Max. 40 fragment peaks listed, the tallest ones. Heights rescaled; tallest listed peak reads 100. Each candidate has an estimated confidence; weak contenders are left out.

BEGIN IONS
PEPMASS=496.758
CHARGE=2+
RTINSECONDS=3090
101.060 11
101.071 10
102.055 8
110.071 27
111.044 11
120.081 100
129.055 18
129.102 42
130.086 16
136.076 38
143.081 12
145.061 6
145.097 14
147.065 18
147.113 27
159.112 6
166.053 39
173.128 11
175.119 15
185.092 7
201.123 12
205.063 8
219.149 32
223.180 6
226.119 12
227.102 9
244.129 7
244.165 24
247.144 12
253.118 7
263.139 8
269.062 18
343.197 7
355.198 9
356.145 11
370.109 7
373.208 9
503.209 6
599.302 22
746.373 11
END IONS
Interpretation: LGFALDDNK
Estimated confidence: toss-up, 60%
Not ruled out: another sequence or form (toss-up, 40%)
Measured neutral mass: 991.501 Da
Peaks accounted for:
120.081 → F immonium
129.102 → y1-18
147.113 → y1
130.086 → y1-17
244.129 → y2-17

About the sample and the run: Sample species: Drosophila melanogaster. Protease for the digest: trypsin. Recorded with HCD fragmentation (instrument: Q Exactive).